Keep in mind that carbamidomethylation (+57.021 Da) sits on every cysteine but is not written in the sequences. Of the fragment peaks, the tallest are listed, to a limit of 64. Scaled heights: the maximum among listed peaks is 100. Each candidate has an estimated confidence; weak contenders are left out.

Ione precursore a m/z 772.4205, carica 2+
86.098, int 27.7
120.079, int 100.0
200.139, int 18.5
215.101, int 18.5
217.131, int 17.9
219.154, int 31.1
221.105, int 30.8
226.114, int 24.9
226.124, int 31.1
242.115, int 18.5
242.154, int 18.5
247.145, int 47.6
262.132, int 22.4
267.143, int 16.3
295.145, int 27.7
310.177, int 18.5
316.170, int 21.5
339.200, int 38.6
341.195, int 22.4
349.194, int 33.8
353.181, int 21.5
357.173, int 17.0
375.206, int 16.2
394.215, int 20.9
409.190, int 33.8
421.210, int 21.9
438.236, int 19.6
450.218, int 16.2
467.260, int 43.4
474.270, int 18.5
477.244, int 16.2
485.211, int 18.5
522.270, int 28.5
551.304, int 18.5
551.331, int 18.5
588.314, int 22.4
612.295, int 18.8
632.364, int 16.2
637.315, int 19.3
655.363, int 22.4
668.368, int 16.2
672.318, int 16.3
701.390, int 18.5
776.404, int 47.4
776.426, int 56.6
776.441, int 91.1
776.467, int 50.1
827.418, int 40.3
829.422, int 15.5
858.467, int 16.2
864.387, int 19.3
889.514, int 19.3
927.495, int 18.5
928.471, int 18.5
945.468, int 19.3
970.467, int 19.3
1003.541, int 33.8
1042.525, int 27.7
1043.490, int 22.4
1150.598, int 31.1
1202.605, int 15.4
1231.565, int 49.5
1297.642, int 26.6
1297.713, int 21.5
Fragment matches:
120.08	Imm-F
776.43	y6
247.15	b2
467.26	PQIQ internal
409.19	FFN internal
1003.54	y8
522.27	FFNI internal
86.10	Imm-L/I
421.21	y3-NH3
1297.71	y10
394.22	b3
438.24	y3
637.32	b5-H2O
889.51	y7
310.18	y2
375.21	FNI internal
Best candidate: FVFFNIPQIQYK
Confidence: 99%
Other contenders: none in contention
Theoretical neutral mass: 1542.8235 Da; Precursor mass error: +1.9 ppm; Cleavages seen: 7 of 11; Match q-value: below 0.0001; Taxon: Homo sapiens; Measured neutral mass: 1542.826 Da

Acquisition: The sample under study is from Homo sapiens. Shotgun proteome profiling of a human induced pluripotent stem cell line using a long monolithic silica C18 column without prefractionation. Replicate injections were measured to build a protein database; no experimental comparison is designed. Recorded for this sample: material: induced pluripotent stem cells; strain: 32R1-P32. Digested with trypsin. The instrument was TripleTOF 5600.